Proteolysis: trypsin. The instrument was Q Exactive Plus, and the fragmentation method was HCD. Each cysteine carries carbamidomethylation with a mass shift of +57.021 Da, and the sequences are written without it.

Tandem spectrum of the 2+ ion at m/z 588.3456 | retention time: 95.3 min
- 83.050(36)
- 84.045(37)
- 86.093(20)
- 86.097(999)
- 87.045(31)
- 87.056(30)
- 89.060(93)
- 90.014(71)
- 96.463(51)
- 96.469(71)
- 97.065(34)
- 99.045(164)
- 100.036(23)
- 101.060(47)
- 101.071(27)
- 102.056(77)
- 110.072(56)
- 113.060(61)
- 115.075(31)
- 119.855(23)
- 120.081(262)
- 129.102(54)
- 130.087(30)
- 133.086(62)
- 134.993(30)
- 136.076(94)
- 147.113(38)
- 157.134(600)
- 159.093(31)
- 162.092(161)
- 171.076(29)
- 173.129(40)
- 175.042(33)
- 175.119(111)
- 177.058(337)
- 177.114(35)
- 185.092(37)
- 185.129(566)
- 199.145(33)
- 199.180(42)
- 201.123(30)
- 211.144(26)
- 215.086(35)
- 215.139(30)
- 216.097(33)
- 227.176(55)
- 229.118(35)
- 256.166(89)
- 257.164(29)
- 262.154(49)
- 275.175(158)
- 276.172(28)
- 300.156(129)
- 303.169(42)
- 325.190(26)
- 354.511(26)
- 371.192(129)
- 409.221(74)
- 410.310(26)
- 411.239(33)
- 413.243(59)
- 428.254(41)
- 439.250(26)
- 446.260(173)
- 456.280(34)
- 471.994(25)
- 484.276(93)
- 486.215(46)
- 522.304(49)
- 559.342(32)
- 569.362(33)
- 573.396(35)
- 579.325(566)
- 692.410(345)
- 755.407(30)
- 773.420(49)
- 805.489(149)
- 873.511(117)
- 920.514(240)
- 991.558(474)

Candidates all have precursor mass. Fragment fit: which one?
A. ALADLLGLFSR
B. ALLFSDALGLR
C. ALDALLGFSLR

Chosen: A (ALADLLGLFSR).

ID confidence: 99%
Annotation: 86.10 = imm. L/I, 120.08 = imm. F, 157.13 = a2, 175.12 = y1, 185.13 = b2, 199.18 = internal LL-CO, 201.12 = internal DL-CO, 227.18 = internal LL, 229.12 = internal DL, 256.17 = b3, 262.15 = y2, 300.16 = internal LAD, 371.19 = b4, 409.22 = y3, 413.24 = internal LADL, 456.28 = a5, 484.28 = b5, 522.30 = y4, 579.33 = y5, 692.41 = y6, 805.49 = y7, 920.51 = y8, 991.56 = y9